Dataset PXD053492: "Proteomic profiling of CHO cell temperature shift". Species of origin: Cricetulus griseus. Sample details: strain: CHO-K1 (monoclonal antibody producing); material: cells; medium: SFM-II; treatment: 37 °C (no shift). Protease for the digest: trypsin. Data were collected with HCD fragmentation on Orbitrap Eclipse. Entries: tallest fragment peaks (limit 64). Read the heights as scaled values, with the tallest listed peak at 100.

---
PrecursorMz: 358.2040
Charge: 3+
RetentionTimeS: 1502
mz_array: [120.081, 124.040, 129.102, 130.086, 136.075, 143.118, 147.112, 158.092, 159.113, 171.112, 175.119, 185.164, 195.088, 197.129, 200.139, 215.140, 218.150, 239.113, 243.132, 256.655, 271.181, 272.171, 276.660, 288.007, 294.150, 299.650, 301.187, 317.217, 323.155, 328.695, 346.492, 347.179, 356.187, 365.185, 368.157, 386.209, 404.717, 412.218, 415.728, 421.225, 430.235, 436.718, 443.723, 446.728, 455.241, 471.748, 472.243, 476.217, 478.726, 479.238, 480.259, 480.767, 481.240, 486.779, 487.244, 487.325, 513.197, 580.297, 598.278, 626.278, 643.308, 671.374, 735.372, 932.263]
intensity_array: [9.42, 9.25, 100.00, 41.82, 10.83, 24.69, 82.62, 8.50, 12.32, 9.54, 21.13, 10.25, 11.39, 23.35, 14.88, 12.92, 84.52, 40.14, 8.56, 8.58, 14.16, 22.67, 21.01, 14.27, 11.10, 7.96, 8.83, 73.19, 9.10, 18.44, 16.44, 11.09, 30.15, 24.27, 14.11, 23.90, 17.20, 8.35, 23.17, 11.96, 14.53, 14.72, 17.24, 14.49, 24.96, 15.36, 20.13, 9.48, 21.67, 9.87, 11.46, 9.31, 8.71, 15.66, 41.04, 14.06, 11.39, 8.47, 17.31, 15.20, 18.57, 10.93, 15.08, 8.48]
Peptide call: IKDDNGLVAK [confident, 99%]
Mods: none | Calculated monoisotopic mass: 1071.5924 Da | Mass error: -2.1 ppm | Explained intensity: 42% | Bond coverage: 7 of 9
Annotation:
y1-H2O: 129.102
y1-NH3: 130.086
y1: 147.112
y3^2: 159.113
y2-H2O: 200.139
y2: 218.150
y6^2: 301.187
y3: 317.217
b9-NH3^2: 455.241
y9-NH3^2: 471.748
b4: 472.243
y9^2: 480.259
y5: 487.325
b6-NH3: 626.278
b6: 643.308